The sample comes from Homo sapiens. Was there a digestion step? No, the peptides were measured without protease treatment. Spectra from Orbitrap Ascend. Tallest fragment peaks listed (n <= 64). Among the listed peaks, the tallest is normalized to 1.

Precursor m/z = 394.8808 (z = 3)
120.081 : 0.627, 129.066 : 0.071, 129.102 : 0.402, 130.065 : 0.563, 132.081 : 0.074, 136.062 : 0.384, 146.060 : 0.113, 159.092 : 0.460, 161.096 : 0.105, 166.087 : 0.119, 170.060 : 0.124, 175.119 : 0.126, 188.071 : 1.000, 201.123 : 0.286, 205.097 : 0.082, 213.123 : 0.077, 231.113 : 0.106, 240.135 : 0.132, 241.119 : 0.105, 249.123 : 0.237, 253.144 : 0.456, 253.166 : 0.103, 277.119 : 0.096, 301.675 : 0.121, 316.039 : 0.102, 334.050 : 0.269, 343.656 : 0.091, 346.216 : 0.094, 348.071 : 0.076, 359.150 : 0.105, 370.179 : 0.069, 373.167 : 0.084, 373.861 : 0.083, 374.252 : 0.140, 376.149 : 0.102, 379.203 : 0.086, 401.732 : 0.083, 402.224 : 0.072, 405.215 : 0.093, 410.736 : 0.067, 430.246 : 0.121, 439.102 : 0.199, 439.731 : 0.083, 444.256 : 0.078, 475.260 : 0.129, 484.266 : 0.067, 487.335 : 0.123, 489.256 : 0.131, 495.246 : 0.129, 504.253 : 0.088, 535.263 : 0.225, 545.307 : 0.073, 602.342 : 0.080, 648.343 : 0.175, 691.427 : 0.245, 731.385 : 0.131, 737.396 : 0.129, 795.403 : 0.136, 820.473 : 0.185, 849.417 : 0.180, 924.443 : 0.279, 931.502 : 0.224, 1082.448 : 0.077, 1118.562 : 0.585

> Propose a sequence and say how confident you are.
TNFEGFLAKR
Reliability: 99%

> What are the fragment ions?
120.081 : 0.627 imm. F, 129.066 : 0.071 none, 129.102 : 0.402 none, 130.065 : 0.563 none, 132.081 : 0.074 none, 136.062 : 0.384 none, 146.060 : 0.113 none, 159.092 : 0.460 none, 161.096 : 0.105 none, 166.087 : 0.119 none, 170.060 : 0.124 none, 175.119 : 0.126 y1, 188.071 : 1.000 none, 201.123 : 0.286 none, 205.097 : 0.082 none, 213.123 : 0.077 none, 231.113 : 0.106 none, 240.135 : 0.132 none, 241.119 : 0.105 none, 249.123 : 0.237 none, 253.144 : 0.456 none, 253.166 : 0.103 none, 277.119 : 0.096 none, 301.675 : 0.121 none, 316.039 : 0.102 none, 334.050 : 0.269 none, 343.656 : 0.091 none, 346.216 : 0.094 y6++, 348.071 : 0.076 none, 359.150 : 0.105 none, 370.179 : 0.069 none, 373.167 : 0.084 none, 373.861 : 0.083 none, 374.252 : 0.140 y3, 376.149 : 0.102 none, 379.203 : 0.086 none, 401.732 : 0.083 y7-H2O++, 402.224 : 0.072 y7-NH3++, 405.215 : 0.093 none, 410.736 : 0.067 y7++, 430.246 : 0.121 none, 439.102 : 0.199 none, 439.731 : 0.083 none, 444.256 : 0.078 none, 475.260 : 0.129 y8-H2O++, 484.266 : 0.067 y8++, 487.335 : 0.123 y4, 489.256 : 0.131 none, 495.246 : 0.129 none, 504.253 : 0.088 none, 535.263 : 0.225 none, 545.307 : 0.073 none, 602.342 : 0.080 none, 648.343 : 0.175 none, 691.427 : 0.245 y6, 731.385 : 0.131 none, 737.396 : 0.129 none, 795.403 : 0.136 none, 820.473 : 0.185 y7, 849.417 : 0.180 none, 924.443 : 0.279 none, 931.502 : 0.224 none, 1082.448 : 0.077 none, 1118.562 : 0.585 none

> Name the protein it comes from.
Vacuolar protein sorting-associated protein 53 homolog (VPS53, Q5VIR6), residues 352 to 361.

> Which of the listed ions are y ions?
y1, y3, y4, y6, y7 and y8.

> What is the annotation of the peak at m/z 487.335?
m/z 487.335 is y4: the last 4 residues (LAKR), charge 1+.

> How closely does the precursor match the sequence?
Computed m/z 394.8804, giving +1.1 ppm error.